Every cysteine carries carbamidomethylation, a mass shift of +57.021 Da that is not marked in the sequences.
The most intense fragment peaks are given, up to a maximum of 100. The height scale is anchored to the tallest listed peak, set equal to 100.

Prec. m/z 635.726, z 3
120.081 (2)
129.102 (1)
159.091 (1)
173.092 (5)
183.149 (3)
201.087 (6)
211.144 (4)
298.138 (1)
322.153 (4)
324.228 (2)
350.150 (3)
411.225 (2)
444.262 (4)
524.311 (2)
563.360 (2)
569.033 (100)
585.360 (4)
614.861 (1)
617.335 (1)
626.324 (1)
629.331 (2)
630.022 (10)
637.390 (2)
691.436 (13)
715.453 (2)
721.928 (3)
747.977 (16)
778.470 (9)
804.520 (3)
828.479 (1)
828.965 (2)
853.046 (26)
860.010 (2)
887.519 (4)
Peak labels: 173.092 = a2; 201.087 = b2; 298.138 = b3; 324.228 = int PLL; 411.225 = b4; 524.311 = b5; 569.033 = y16(3+); 585.360 = y11(2+); 637.390 = b6; 691.436 = y13(2+); 715.453 = y7; 747.977 = y14(2+); 804.520 = y15(2+); 853.046 = y16(2+)
Ranked matches:
1. AEPLLLVRINASGGLILR, highly likely
Formula: C86H153N25O23; Monoisotopic mass: 1904.1571 Da; Intensity explained: 76%; Neutral mass: 1904.156 Da; Stretches of unproven order: A1-E2, R8-A11, S12-R18

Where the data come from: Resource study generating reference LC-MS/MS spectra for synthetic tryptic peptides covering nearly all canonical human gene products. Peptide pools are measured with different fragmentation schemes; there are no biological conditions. Sample conditions: run type: standard. Fragmentation method: HCD. The sample consists of synthetic peptides.